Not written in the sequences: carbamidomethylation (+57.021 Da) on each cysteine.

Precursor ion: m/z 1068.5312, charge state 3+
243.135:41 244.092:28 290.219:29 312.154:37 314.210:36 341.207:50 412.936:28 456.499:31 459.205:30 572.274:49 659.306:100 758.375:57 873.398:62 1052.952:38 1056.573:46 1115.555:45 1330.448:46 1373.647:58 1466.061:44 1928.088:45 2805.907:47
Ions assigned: 341.207 -> y2 | 572.274 -> y4 | 659.306 -> y5 | 758.375 -> y6 | 873.398 -> y7 | 314.210 -> b3 | 1056.573 -> b10 | 243.135 -> internal LE | 244.092 -> internal QD | 459.205 -> internal ESLE
Call: SLITSDK[+8.0142]GFVTMTLESLEEIQDVSCAWK[+8.0142]
P(correct): 90%
Chemical formula: C127[13C]12H223N29[15N]4O48S2
Monoisotopic mass: 3202.5749 Da
Intensity explained: 53%
Backbone bonds with an ion: 7 of 27
Protein: ATP-dependent RNA helicase DDX50 (DDX50, Q9BQ39)
Protein positions: 579-606
Protein's organism: Homo sapiens
Neutral mass: 3202.572 Da
Residues the ladder does not order: S1-I3, T4-V10, T11-Q21, C25-A26, W27-K28

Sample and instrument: The biological material was derived from Homo sapiens. Sample details: strain: HEK293; material: cells; extract: streptavidin pulldown; silac mix: light naive cells vs heavy SBP-tagged eIF4A1-expressing cells. Enzymatic digestion was performed using trypsin. Acquisition instrument: Q Exactive.